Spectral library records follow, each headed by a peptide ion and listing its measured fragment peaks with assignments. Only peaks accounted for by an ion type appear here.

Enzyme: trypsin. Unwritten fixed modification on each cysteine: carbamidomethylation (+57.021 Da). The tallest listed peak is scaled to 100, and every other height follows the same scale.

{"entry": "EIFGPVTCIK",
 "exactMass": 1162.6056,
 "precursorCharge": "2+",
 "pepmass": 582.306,
 "moz": [215.134, 225.124, 243.132, 372.187, 387.715, 390.200, 403.198, 420.223, 458.204, 521.266, 571.282, 620.339, 625.327, 643.334, 717.390, 744.379, 756.394, 757.370, 774.410, 921.477],
 "int": [21, 2, 3, 14, 21, 6, 5, 17, 3, 46, 11, 13, 4, 3, 100, 6, 3, 4, 81, 69],
 "assignment": ["a2", "b2-H2O", "b2", "b3-H2O", "y7^2", "b3", "y3-NH3", "y3", "internal-PVTC", "y4", "internal-PVTCI", "y5", "b6-H2O", "b6", "y6", "b7", "y7-H2O", "y7-NH3", "y7", "y8"]}
Confidence in the match: 0.99

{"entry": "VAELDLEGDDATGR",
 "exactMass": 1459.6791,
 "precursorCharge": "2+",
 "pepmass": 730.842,
 "moz": [300.150, 314.169, 333.180, 358.158, 404.219, 413.237, 429.193, 502.223, 510.246, 519.245, 528.260, 613.350, 634.275, 641.343, 672.805, 674.278, 681.308, 691.295, 722.339, 770.383, 802.324, 820.337, 827.410, 933.422, 1031.431, 1048.451, 1290.581],
 "int": [27, 4, 2, 9, 8, 4, 12, 2, 12, 14, 34, 5, 15, 37, 4, 5, 2, 100, 8, 16, 4, 87, 3, 32, 5, 49, 4],
 "assignment": ["b3", "internal-AEL", "y3", "internal-ELD", "y4", "b4", "internal-AELD", "y5-NH3", "b5-H2O", "y5", "b5", "a6", "y6", "b6", "y13-NH3^2", "y7-NH3", "y13^2", "y7", "precursor-NH3^2", "b7", "y8-H2O", "y8", "b8", "y9", "y10-NH3", "y10", "y12"]}
Confidence in the match: 0.99

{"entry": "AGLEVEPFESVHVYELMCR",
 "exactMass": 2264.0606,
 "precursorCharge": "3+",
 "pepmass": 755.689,
 "moz": [343.195, 371.187, 374.175, 399.223, 442.260, 449.156, 452.246, 470.256, 560.269, 599.297, 639.300, 708.307, 711.818, 785.360, 824.893, 871.381, 970.461, 971.464, 1107.495, 1666.761, 1777.821, 1795.804, 1894.870, 2023.925, 2118.984, 2137.012, 2265.054],
 "int": [3, 22, 2, 3, 10, 2, 2, 8, 1, 18, 2, 3, 4, 1, 2, 4, 2, 2, 10, 100, 10, 57, 42, 22, 6, 13, 51],
 "assignment": ["a4", "b4", "internal-ELM", "internal-GLEV", "a5", "y3-NH3", "b5-H2O", "b5", "internal-PFESV", "b6", "b12-H2O^2", "y5", "y11^2", "y12^2", "y13-H2O^2", "y6", "y7", "y7 13C", "y8", "y13", "y14-H2O", "y14", "y15", "y16", "y17-H2O", "y17", "precursor"]}
Confidence in the match: 0.99